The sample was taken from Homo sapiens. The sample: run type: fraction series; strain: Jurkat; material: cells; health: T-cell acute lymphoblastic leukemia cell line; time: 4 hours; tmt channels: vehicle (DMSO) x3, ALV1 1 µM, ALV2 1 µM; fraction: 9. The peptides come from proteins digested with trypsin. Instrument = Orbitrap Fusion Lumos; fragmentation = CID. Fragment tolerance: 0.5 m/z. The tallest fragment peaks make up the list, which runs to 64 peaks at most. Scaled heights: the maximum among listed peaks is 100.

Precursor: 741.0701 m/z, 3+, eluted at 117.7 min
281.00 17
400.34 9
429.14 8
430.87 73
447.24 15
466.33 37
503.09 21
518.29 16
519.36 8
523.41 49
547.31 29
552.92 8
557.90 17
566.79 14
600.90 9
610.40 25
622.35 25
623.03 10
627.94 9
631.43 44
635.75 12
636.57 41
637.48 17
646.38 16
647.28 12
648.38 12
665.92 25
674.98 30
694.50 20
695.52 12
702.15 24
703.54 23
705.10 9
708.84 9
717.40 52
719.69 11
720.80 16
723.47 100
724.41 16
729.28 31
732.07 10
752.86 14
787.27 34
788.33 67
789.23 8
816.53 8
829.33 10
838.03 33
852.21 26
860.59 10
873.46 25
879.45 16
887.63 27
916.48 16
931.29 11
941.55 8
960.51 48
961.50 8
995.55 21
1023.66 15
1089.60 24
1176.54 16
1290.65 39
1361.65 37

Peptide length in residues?
It has 19 residues.

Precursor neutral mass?
The neutral mass is 2220.188 Da, from (m/z − 1.00728) × 3.

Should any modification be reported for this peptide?
Yes, as follows: a TMT 6/10/11-plex tag on the N-terminus.

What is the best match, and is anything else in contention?
(+229.16)-VAPLLHANSESGVAVWEGR
Confidence in the match: 0.99

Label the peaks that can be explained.
400.34 b2, 430.87 b6 2+, 466.33 b7 2+, 523.41 b8 2+, 547.31 y4, 557.90 b9-H2O 2+, 566.79 b9 2+, 610.40 b4, 622.35 b10-H2O 2+, 631.43 b10 2+, 646.38 y5, 665.92 b11-H2O 2+, 674.98 b11 2+, 694.50 b12-H2O 2+, 703.54 b12 2+, 717.40 y6, 723.47 b5, 724.41 b5 iso1, 752.86 b13 2+, 788.33 b14 2+, 816.53 y7, 838.03 b15 2+, 860.59 b6, 873.46 y8, 931.29 b16 2+, 960.51 y9, 961.50 y9 iso1, 995.55 b17 2+, 1089.60 y10, 1176.54 y11, 1290.65 y12, 1361.65 y13

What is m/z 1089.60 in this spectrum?
m/z 1089.60 is identified as y10, representing the last 10 residues (ESGVAVWEGR), charge 1+.

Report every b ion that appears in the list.
b2, b4, b5, b6, b7, b8, b9, b10, b11, b12, b13, b14, b15, b16 and b17.

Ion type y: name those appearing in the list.
y4, y5, y6, y7, y8, y9, y10, y11, y12 and y13.